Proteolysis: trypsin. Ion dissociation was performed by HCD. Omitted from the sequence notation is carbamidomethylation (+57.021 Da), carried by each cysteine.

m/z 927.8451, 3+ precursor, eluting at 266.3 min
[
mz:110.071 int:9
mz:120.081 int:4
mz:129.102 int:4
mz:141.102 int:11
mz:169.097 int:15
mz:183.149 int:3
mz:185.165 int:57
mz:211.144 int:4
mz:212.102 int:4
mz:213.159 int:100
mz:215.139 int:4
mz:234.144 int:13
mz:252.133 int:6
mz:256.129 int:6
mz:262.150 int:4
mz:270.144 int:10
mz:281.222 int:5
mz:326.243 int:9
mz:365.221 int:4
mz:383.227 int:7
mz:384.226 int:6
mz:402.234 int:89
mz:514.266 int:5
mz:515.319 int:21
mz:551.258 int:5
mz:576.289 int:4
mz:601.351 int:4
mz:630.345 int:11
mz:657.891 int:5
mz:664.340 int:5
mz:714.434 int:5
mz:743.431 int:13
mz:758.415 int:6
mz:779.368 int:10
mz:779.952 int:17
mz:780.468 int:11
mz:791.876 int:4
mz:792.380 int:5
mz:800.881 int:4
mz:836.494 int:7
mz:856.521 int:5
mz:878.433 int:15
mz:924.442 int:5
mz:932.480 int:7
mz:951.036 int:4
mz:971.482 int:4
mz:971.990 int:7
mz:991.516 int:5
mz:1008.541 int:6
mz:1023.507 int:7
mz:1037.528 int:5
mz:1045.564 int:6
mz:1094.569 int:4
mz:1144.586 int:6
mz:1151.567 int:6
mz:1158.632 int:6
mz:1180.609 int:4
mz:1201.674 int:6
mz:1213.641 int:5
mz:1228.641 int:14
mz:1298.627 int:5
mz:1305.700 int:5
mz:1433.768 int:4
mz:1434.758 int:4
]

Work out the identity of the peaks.
b2 213.159, y4 402.234, a2 185.165, y5 515.319, PA internal 169.097, y22²⁺ 1228.641, y7 743.431, y2 234.144, PA-CO internal 141.102, y6 630.345, PAT internal 270.144, imm(H) 110.071, b3 326.243, y17²⁺ 971.990, LPAT internal 383.227, y14-NH3²⁺ 758.415, PAT-H2O internal 252.133, y4-H2O 384.226, y11 1158.632, y20²⁺ 1144.586, PAS internal 256.129, y8 856.521, y18²⁺ 1037.528, PATLM internal 514.266, y12 1305.700, imm(F) 120.081, LP internal 211.144, y1-H2O 129.102, TL internal 215.139, y13 1433.768, LP-CO internal 183.149

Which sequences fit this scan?
VLLPATLMLCHVQFSNTLLDIPASK, probable

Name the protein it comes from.
Nuclear pore membrane glycoprotein 210-like (NUP210L, Q5VU65), residues 1607 to 1631.

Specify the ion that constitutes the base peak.
Identity of m/z 213.159: b2 - the first 2 residues (VL), charge 1+.

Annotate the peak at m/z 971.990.
The peak at m/z 971.990 is y17²⁺: the last 17 residues (LCHVQFSNTLLDIPASK), charge 2+.

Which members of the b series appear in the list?
b2 and b3.